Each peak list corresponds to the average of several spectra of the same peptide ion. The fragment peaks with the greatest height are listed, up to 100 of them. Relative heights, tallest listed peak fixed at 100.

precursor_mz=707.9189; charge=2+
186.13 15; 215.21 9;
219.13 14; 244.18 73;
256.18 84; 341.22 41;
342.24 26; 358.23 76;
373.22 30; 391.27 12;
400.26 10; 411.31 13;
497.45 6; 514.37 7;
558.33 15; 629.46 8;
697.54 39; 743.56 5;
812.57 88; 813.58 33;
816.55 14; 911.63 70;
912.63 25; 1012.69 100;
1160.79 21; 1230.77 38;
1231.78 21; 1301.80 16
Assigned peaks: y2 244.18 | b3 256.18 | y3-NH3 341.22 | y3 358.23 | y6 697.54 | y7 812.57 | y7 iso1 813.58 | y8 911.63 | y8 iso1 912.63 | y9 1012.69 | y11 1230.77 | y11 iso1 1231.78 | y12 1301.80
Best candidate: IAAFTVDLLLNPK
Match confidence: 0.99
Molecular formula: C67H111N15O18 | Theoretical neutral mass: 1413.8232 Da | Residues whose order the peaks leave open: P12-K13

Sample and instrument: Taxonomy: Zea mays. Tandem mass spectra were obtained by HCD. Low-resolution MS/MS; allow 0.5 m/z on fragment masses.